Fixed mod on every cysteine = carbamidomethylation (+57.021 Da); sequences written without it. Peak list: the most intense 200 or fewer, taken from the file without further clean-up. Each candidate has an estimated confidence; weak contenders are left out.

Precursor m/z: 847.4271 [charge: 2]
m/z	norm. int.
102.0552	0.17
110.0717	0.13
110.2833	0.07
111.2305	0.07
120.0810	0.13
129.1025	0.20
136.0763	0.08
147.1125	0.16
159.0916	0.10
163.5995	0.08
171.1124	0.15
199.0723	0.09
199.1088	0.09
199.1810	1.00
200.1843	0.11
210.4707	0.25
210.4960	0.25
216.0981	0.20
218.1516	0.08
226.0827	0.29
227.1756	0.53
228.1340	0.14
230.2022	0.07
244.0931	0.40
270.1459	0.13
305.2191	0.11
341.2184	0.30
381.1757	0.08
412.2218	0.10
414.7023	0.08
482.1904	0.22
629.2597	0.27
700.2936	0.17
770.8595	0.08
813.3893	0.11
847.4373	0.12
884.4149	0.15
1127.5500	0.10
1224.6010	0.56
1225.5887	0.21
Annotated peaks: a2 = 199.1810, y12 = 1224.6010, b2 = 227.1756, NE internal = 244.0931, b3 = 341.2184, NE-H2O internal = 226.0827, y5 = 629.2597, y4 = 482.1904, y1-H2O = 129.1025, NE-CO internal = 216.0981, immonium E = 102.0552, y6 = 700.2936, y1 = 147.1125, y8 = 884.4149, PT-CO internal = 171.1124, IN internal = 228.1340, immonium F = 120.0810, PTA internal = 270.1459, a2 iso1 = 200.1843, y7 = 813.3893, PTAAA internal = 412.2218, y11 = 1127.5500, PT internal = 199.1088
First choice: IINEPTAAALAFGM[Dioxidation]DK (prob. 85%)
Precursor mass error: +0.2 ppm
Backbone bonds with an ion: 10 of 15
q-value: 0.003
Protein: Chaperone protein DnaK (dnaK, Q0K757)
Position in protein: 168-183
Organism: Cupriavidus necator

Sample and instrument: Species of origin: Cupriavidus necator H16. Conditions of this sample: strain: Re2058/pCB113 (derived from H16); material: promoter pull-down eluate from crude protein extract; medium: mineral salts medium with canola oil and urea; treatment: promoter DNA pull-down. The digest was prepared with trypsin. The mass spectrometer used for acquisition was Q Exactive HF. Peaks come from MaxQuant's processed lists, in which most multiply charged fragments are given as 1+.